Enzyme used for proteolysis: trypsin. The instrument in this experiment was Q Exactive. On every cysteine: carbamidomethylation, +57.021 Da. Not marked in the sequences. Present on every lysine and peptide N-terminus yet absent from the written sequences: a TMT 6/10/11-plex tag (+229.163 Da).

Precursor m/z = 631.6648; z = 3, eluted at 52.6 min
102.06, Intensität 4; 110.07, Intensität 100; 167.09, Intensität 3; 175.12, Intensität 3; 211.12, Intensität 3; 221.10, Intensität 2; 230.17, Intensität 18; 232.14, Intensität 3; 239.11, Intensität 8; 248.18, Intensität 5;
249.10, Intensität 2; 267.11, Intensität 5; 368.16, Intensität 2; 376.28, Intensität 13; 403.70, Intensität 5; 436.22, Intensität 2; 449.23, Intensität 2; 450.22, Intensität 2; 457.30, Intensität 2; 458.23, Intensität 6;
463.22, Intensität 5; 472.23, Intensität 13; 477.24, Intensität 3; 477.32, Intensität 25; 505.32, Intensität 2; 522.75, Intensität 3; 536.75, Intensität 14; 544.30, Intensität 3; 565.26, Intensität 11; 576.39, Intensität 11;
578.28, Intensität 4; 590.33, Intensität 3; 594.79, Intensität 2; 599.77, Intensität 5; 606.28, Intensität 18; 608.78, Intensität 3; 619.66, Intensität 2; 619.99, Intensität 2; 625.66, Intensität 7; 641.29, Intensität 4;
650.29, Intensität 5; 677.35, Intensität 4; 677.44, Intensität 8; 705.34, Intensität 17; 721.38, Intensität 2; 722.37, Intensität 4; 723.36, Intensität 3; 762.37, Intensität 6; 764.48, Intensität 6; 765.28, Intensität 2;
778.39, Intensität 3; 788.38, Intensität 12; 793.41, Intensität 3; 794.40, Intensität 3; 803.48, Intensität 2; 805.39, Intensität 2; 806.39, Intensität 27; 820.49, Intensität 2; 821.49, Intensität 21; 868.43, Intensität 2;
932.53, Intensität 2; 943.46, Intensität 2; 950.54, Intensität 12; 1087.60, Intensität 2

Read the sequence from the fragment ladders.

Precursor m/z = 631.6648, charge = 3+, neutral mass = 1891.973 Da.

Series: y; read from: C-terminus; start: water plus a proton (19.018):
y1 376.28: +357.26 = K(+229.16)
y2 477.32: +101.04 = T
y3 576.39: +99.07 = V
y4 677.44: +101.05 = T
y5 764.48: +87.04 = S
y6 821.49: +57.01 = G
y7 950.54: +129.05 = E
y8 1087.60: +137.06 = H
Delta (MH+ - last y): 805.38 = a gap of unknown composition

b series (read from the N-terminus; start 1.007, a proton):
b2 477.24: +476.23 = a gap that could be C(+57.02) + S, after taking off the terminal +229.16
b3 606.28: +129.04 = E
b4 705.34: +99.06 = V
b5 806.39: +101.05 = T
b6 943.46: +137.07 = H

So far the sequence reads [gap 476.23]EVTHEGSTVTK, with masses in place of the unread parts.

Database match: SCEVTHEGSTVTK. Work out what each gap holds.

476.23 = [+229.1629]-SC[+57.0215] (calculated 476.226)
Total: 1891.972 Da calculated, 1891.973 Da from the precursor.

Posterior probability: 0.99
Assigned peaks: 110.07 immonium H | 806.39 b5 | 477.32 y2 | 821.49 y6 | 230.17 intact tag | 606.28 b3 | 705.34 b4 | 536.75 b7++ | 376.28 y1 | 472.23 b6++ | 950.54 y7 | 788.38 b5-H2O | 565.26 b8++ | 576.39 y3 | 239.11 internal-TH | 677.44 y4 | 625.66 prec-H2O+++ | 764.48 y5 | 599.77 b9-H2O++ | 463.22 b6-H2O++ | 650.29 b10-H2O++ | 267.11 internal-HE | 578.28 a3 | 677.35 a4 | 102.06 immonium E | 544.30 y8++ | 211.12 internal-TH-CO | 608.78 b9++ | 477.24 b2 | 943.46 b6 | 249.10 internal-HE-H2O | 932.53 y7-H2O | 221.10 internal-TH-H2O | 368.16 internal-THE | 803.48 y6-H2O | 1087.60 y8